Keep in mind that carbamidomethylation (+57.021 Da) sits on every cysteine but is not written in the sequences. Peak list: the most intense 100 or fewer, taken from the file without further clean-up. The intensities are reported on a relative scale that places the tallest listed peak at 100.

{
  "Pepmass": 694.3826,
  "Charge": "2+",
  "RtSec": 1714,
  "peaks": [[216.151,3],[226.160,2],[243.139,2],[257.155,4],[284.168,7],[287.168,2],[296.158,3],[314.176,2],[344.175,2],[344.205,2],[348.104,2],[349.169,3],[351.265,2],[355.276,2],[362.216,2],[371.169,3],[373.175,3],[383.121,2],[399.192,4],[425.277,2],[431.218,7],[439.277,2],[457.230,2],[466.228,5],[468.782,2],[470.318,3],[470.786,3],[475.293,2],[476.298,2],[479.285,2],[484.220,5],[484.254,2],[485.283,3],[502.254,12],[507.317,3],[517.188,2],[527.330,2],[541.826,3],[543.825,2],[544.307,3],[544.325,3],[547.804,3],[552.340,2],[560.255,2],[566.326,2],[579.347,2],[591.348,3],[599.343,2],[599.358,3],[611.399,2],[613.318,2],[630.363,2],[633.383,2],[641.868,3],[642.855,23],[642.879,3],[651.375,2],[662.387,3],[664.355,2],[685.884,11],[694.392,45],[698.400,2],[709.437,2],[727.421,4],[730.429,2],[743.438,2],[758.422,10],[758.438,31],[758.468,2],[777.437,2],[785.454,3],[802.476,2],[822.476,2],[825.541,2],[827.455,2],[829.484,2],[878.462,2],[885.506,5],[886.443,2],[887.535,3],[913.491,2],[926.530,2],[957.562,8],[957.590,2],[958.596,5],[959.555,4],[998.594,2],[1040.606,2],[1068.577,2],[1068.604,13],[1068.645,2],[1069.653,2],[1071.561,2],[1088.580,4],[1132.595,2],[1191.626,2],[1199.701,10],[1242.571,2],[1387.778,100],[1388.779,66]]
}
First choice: STLEAKPWISQK
Posterior probability: 0.90
Mods: none; Chemical formula: C63H102N16O19; Calculated mass: 1386.7507 Da; Matched intensity: 53%; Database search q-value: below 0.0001; Neutral mass: 1386.751 Da; Stretches of unproven order: S1-T2, L3-E4, I9-K12
Labelled peaks: 284.168 (b3-H2O), 431.218 (b4), 475.293 (y4), 479.285 (y8^2), 484.254 (b5-H2O), 502.254 (b5), 591.348 (y10-H2O^2), 613.318 (b6-NH3), 630.363 (b6), 641.868 (y11-H2O^2), 685.884 (parent-NH3^2), 694.392 (parent^2), 727.421 (b7), 758.422 (y6), 913.491 (b8), 957.562 (y8), 1068.577 (y9-H2O), 1199.701 (y10), 1387.778 (parent), 1388.779 (parent 13C)

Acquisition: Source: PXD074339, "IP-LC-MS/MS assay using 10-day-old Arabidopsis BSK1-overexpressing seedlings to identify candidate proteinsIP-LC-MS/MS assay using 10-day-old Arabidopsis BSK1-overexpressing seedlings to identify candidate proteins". In terms of species, the sample is from Arabidopsis thaliana. Conditions of this sample: material: seedlings; time: 10 days; extract: anti-GFP immunoprecipitation. Proteolytic enzyme: trypsin. Fragmentation was carried out by CID, with timsTOF Pro as the instrument.